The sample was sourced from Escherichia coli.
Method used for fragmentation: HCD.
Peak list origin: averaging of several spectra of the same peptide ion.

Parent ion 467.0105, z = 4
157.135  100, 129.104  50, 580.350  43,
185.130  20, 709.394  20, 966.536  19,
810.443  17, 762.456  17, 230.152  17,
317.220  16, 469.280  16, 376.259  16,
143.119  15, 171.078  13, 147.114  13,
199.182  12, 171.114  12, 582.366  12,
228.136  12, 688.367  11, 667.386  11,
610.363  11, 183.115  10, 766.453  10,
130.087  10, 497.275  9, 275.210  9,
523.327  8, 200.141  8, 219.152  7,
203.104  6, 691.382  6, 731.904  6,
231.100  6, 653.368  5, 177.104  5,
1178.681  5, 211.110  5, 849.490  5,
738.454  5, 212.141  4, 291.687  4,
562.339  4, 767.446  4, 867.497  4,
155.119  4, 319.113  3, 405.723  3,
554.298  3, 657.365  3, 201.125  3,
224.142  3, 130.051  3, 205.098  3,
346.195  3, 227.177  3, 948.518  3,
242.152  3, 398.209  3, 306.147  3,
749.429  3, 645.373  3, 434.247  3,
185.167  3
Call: [Carbamidomethyl]-ALLNSMVIGVTEGFTKK
Confidence: fair, 70%
Next best: ALLNSM[Carbamidomethyl]VIGVTEGFTKK [speculative, 30%]
Localization is not certain.
Protein match: Large ribosomal subunit protein uL6 (rplF, P0AG55)
Location: 70-86
Fragment annotation for the leading candidate: {"129.104": "y(1)-H2O", "580.350": "y(5)", "709.394": "y(6)", "966.536": "y(9)", "810.443": "y(7)", "469.280": "b(4)", "376.259": "y(3)", "147.114": "y(1)", "130.087": "y(1)-NH3", "275.210": "y(2)", "523.327": "y(4)", "691.382": "y(6)-H2O", "1178.681": "y(11)", "562.339": "y(5)-H2O", "405.723": "y(7)++", "224.142": "b(2)-H2O", "346.195": "y(6)-H2O++", "948.518": "y(9)-H2O", "242.152": "b(2)", "306.147": "int GFT", "434.247": "int GFTK"}